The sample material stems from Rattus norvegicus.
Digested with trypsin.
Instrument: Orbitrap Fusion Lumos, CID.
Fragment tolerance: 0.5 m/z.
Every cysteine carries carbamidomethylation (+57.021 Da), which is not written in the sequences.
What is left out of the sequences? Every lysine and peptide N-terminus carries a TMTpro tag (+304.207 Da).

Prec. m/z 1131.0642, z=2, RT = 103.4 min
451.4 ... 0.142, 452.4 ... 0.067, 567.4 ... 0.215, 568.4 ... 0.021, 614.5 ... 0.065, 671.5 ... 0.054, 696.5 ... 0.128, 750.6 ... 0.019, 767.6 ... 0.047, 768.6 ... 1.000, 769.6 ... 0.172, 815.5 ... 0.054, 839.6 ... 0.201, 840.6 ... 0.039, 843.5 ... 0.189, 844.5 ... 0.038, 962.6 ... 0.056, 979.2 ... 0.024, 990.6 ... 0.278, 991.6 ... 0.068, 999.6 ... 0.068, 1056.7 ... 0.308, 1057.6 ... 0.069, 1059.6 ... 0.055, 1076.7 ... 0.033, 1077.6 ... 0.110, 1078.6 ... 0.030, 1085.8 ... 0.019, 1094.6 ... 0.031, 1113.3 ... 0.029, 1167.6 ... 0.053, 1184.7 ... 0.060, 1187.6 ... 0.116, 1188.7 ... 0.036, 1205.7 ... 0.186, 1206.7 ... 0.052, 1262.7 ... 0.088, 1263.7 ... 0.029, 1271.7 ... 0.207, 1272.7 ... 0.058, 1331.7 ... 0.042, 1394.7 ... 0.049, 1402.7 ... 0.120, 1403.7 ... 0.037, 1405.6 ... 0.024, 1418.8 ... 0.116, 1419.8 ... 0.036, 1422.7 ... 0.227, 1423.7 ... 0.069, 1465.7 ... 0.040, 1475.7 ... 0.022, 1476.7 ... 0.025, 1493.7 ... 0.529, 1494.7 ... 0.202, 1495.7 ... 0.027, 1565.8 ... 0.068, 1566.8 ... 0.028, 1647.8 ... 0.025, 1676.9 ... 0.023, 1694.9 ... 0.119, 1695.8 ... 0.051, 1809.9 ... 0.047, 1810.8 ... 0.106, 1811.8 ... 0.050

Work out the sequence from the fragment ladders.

The precursor m/z of 1131.0642 at charge 2+ translates to a neutral mass of 2260.114 Da.

With water plus a proton (19.018) as the starting point, the y ladder from the C-terminus reads:
y1 451.4: +432.4 = K(+304.21)
y2 614.5: +163.1 = Y
y3 671.5: +57.0 = G
y4 768.6: +97.1 = P
y5 839.6: +71.0 = A
y6 999.6: +160.0 = C(+57.02)
y7 1056.7: +57.1 = G
y8 1184.7: +128.0 = Q
y9 1271.7: +87.0 = S
y10 1418.8: +147.1 = F
y11 1565.8: +147.0 = F
y12 1694.9: +129.1 = E
y13 1809.9: +115.0 = D
MH+ exceeds the last y ion by 451.2, corresponding to F with the terminal +304.21

b ladder as read from the N-terminus, with a proton (1.007) as the base:
b1 452.4: +451.4 = F with the terminal +304.21
b2 567.4: +115.0 = D
b3 696.5: +129.1 = E
b4 843.5: +147.0 = F
b5 990.6: +147.1 = F
b6 1077.6: +87.0 = S
b7 1205.7: +128.1 = Q
b8 1262.7: +57.0 = G
b9 1422.7: +160.0 = C(+57.02)
b10 1493.7: +71.0 = A
b12 1647.8: +154.1 = tentatively G + P, order unknown
b13 1810.8: +163.0 = Y
MH+ - H2O - last b ion: 432.3 = K(+304.21)

The peptide comes out as FDEFFSQGCAPGYK, calculated mass 2260.112 Da.

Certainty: 99%
Assigned peaks: y1 451.4, y2 614.5, y3 671.5, y4 768.6, y5 839.6, y6 999.6, y7 1056.7, y8 1184.7, y9 1271.7, y10 1418.8, y11 1565.8, y12 1694.9, y13 1809.9, b1 452.4, b2 567.4, b3 696.5, b4 843.5, b5 990.6, b6 1077.6, b7 1205.7, b8 1262.7, b9 1422.7, b10 1493.7, b12 1647.8, b13 1810.8, y4-18 750.6, y8-17 1167.6, y12-18 1676.9, b6-18 1059.6, b7-18 1187.6, b9-17 1405.6, b10-18 1475.7, b10-17 1476.7, a4 815.5, a5 962.6, a9 1394.7, a10 1465.7, b2+i 568.4, y4+i 769.6, y5+i 840.6, b4+i 844.5, b5+i 991.6, y7+i 1057.6, b6+i 1078.6, b7+i 1206.7, b8+i 1263.7, y9+i 1272.7, y10+i 1419.8, b9+i 1423.7, b10+i 1494.7, y11+i 1566.8, y12+i 1695.8, b13+i 1811.8